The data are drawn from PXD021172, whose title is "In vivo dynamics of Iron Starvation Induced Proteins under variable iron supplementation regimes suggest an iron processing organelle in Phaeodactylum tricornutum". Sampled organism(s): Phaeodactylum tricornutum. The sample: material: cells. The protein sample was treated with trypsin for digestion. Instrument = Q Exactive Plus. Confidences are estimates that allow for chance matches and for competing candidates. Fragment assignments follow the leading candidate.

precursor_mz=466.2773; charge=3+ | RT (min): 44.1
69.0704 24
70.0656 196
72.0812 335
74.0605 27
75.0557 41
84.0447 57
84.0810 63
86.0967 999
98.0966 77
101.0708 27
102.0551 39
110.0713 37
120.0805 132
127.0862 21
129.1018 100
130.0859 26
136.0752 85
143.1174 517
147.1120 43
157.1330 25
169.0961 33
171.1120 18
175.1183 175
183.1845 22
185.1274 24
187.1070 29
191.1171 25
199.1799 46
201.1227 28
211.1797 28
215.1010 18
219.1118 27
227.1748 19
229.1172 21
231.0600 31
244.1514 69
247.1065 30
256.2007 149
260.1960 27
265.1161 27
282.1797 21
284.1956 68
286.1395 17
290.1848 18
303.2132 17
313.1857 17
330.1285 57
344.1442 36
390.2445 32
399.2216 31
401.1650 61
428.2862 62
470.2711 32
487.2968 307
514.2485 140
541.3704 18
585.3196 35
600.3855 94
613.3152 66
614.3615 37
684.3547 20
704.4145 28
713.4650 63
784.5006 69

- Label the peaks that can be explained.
  175.1183 = y1 +R, 303.2132 = y2 +K, 390.2445 = y3 +S, 487.2968 = y4 +P, 244.1514 = y4²⁺, 600.3855 = y5 +L, 713.4650 = y6 +I, 784.5006 = y7 +A, 171.1120 = b1 +[Carbamidomethyl]-I, 284.1956 = b2 +I, 399.2216 = b3 +D, 514.2485 = b4 +D, 613.3152 = b5 +V, 684.3547 = b6 +A, 470.2711 = y4-NH3, 143.1174 = a1, 256.2007 = a2, 585.3196 = a5, 157.1330 = internal-AI-CO, 185.1274 = internal-AI, 187.1070 = internal-DV-CO, 199.1799 = internal-IL-CO, 201.1227 = internal-ID-CO, 215.1010 = internal-DV, 227.1748 = internal-IL, 229.1172 = internal-ID, 231.0600 = internal-DD, 286.1395 = internal-DVA, 313.1857 = internal-PSK, 330.1285 = internal-DDV, 344.1442 = internal-IDD, 401.1650 = internal-DDVA, 70.0656 = imm P, 72.0812 = imm V, 84.0810 = imm K-NH3, 86.0967 = imm L/I

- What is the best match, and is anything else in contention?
  [Carbamidomethyl]-IIDDVAILPSKR
Probability correct: 0.90